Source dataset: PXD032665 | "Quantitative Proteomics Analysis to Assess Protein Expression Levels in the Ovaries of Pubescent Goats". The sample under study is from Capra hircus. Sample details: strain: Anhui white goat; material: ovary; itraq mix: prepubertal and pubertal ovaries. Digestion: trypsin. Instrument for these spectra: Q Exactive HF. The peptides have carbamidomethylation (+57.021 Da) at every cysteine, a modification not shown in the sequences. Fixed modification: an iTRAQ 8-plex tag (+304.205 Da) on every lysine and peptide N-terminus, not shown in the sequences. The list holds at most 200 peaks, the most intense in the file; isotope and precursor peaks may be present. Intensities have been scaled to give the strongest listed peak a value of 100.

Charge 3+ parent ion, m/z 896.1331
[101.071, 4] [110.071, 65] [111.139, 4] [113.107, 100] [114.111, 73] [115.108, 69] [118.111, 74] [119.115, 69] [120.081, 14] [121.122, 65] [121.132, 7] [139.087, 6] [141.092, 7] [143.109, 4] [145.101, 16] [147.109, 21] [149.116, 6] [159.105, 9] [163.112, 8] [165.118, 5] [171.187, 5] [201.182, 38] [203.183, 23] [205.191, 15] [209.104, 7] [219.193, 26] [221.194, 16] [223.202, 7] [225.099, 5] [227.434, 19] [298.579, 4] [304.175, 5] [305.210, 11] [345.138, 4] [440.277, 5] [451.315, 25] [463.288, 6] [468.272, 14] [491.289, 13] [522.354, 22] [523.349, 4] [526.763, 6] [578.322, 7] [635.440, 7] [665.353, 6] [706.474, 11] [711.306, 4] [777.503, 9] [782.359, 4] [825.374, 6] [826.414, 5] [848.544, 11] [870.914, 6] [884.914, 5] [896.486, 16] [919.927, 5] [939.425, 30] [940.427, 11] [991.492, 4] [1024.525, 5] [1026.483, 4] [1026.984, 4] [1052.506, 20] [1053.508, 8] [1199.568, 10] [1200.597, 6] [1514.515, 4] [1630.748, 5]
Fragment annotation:
mz,ion
101.071,imm Q
110.071,imm H
113.107,reporter
114.111,reporter
115.108,reporter
118.111,reporter
119.115,reporter
121.122,reporter
209.104,int. HA
305.210,tag ion
345.138,int. TQD
451.315,y1
463.288,a1
491.289,b1
522.354,y2
578.322,b2
635.440,y3
665.353,b3
706.474,y4
777.503,y5
825.374,b4
848.544,y6
919.927,b13++
939.425,b5
940.427,b5 13C
1026.483,b16++
1026.984,b16++ 13C
1052.506,b6
1053.508,b6 13C
1199.568,b7
1630.748,b11
Leading candidate: WSSCNIFSTQDHAAAAIAK, probability 0.99
Modifications: only the fixed ones
Chemical formula: C104[13C]14H184N32[15N]2O35S
Precursor error: -0.7 ppm
Backbone bonds with an ion: 14 of 18
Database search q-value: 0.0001